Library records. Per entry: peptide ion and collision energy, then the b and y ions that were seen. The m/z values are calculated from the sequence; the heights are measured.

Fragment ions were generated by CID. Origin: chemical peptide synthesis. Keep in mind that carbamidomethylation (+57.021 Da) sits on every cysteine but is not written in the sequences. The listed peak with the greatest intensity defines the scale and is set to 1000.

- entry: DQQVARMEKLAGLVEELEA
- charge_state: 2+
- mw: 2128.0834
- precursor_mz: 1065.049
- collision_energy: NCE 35
#mass abundance Annotation
372.1514 60 b3
461.2242 10 y4
471.2198 60 b4
542.2569 30 b5
543.7717 10 b9^2+
586.3321 20 y11^2+
590.2668 30 y5
600.3137 50 b10^2+
635.8323 20 b11^2+
664.3430 30 b12^2+
689.3352 50 y6
698.3580 110 b6
716.3736 30 y13^2+
720.8850 50 b13^2+
770.4193 90 b14^2+
794.4242 30 y14^2+
802.4193 40 y7
829.3985 90 b7
834.9406 80 b15^2+
859.4407 60 y8
879.4769 40 y16^2+
899.4618 240 b16^2+
930.4778 120 y9
943.5062 60 y17^2+
956.0038 180 b17^2+
958.4411 440 b8
1007.5355 1000 y18^2+
1020.5251 660 b18^2+
1043.5619 130 y10
1086.5360 220 b9
1171.6569 130 y11
1199.6201 260 b10
1270.6572 340 b11
1300.6995 30 y12
1327.6787 100 b12
1431.7400 20 y13
1440.7628 220 b13
1539.8312 160 b14
1587.8411 20 y14
1658.8782 20 y15
1668.8738 30 b15
1757.9467 10 y16
//

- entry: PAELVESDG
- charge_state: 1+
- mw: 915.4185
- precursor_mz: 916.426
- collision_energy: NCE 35
#mass abundance Annotation
298.1397 110 b3
407.1409 10 y4
411.2238 300 b4
506.2093 40 y5
510.2922 380 b5
619.2933 50 y6
639.3348 500 b6
726.3668 300 b7
748.3359 50 y7
819.3730 10 y8
841.3938 1000 b8
//

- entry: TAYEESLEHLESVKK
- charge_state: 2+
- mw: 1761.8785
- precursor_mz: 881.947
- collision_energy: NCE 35
#mass abundance Annotation
275.2078 67 y2
336.1554 33 b3
374.2762 56 y3
461.3082 233 y4
465.1980 67 b4
530.7327 33 b9^2+
585.3299 67 y10^2+
587.2748 22 b10^2+
590.3508 189 y5
594.2406 44 b5
649.8512 167 y11^2+
651.7961 11 b11^2+
681.2726 44 b6
695.3121 78 b12^2+
703.4349 289 y6
714.3724 278 y12^2+
744.8463 33 b13^2+
794.3567 67 b7
795.9041 1000 y13^2+
808.8937 44 b14^2+
831.4227 89 y14^2+
840.4938 767 y7
923.3993 78 b8
969.5364 500 y8
1060.4581 267 b9
1082.6205 322 y9
1169.6525 711 y10
1173.5422 367 b10
1298.6951 433 y11
1302.5848 700 b11
1389.6168 167 b12
1427.7377 189 y12
1488.6853 367 b13
1590.8010 67 y13
1616.7803 200 b14
//

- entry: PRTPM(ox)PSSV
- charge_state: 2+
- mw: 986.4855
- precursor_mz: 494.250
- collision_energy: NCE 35
#mass abundance Annotation
205.1183 120 y2
254.1611 100 b2
292.1503 10 y3
300.1521 80 b5^2+
348.6785 70 b6^2+
355.2088 70 b3
389.2031 610 y4
392.1945 390 b7^2+
435.7105 510 b8^2+
445.7237 60 y8^2+
536.2385 30 y5
599.2970 1000 b5
633.2913 50 y6
696.3497 10 b6
734.3389 60 y7
783.3818 120 b7
870.4138 30 b8
890.4400 10 y8
//

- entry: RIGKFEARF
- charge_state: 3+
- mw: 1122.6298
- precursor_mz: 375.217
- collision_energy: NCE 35
#mass abundance Annotation
166.0863 70 y1
228.1581 70 b4^2+
261.6372 70 y4^2+
270.1924 93 b2
301.6923 791 b5^2+
322.1874 70 y2
327.2139 279 b3
335.1714 558 y5^2+
366.2136 349 b6^2+
393.2245 977 y3
427.7296 23 y7^2+
455.3089 1000 b4
479.7827 93 b8^2+
484.2716 47 y8^2+
522.2671 884 y4
669.3355 233 y5
//

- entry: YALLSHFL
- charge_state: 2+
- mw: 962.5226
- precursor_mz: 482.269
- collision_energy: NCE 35
#mass abundance Annotation
235.1077 530 b2
252.1343 20 y4^2+
279.1703 50 y2
348.1918 350 b3
365.2183 110 y6^2+
416.2292 300 y3
461.2758 270 b4
503.2613 490 y4
548.3079 20 b5
616.3453 570 y5
685.3668 70 b6
729.4294 1000 y6
800.4665 30 y7
832.4352 100 b7
//

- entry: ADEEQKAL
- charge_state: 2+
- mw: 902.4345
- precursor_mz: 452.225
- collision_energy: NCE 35
#mass abundance Annotation
132.1019 150 y1
187.0713 280 b2
203.1390 140 y2
316.1139 120 b3
331.2340 260 y3
351.1587 70 b6^2+
359.1925 200 y6^2+
386.6772 510 b7^2+
416.7060 90 y7^2+
445.1565 160 b4
459.2926 120 y4
573.2151 190 b5
588.3351 270 y5
701.3101 290 b6
717.3777 380 y6
772.3472 1000 b7
832.4047 40 y7
//

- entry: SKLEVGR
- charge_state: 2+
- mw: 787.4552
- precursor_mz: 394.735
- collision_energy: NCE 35
#mass abundance Annotation
175.1190 20 y1
216.1343 300 b2
232.1404 50 y2
329.2183 150 b3
331.2088 150 y3
351.2189 90 y6^2+
458.2609 50 b4
460.2514 350 y4
557.3293 30 b5
573.3355 1000 y5
//

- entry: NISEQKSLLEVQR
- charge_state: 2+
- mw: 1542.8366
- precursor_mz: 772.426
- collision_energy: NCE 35
#mass abundance Annotation
228.1343 50 b2
303.1775 50 y2
315.1663 20 b3
402.2459 210 y3
444.2089 40 b4
486.7955 20 y8^2+
531.2885 290 y4
550.8248 40 y9^2+
572.2675 60 b5
615.3461 40 y10^2+
621.3405 30 b11^2+
644.3726 280 y5
658.8621 930 y11^2+
700.3624 60 b6
715.4041 170 y12^2+
757.4567 270 y6
787.3945 60 b7
844.4887 1000 y7
900.4785 80 b8
972.5837 380 y8
1013.5626 110 b9
1100.6422 310 y9
1142.6052 120 b10
1229.6848 110 y10
1241.6736 60 b11
1316.7168 270 y11
1369.7322 70 b12
//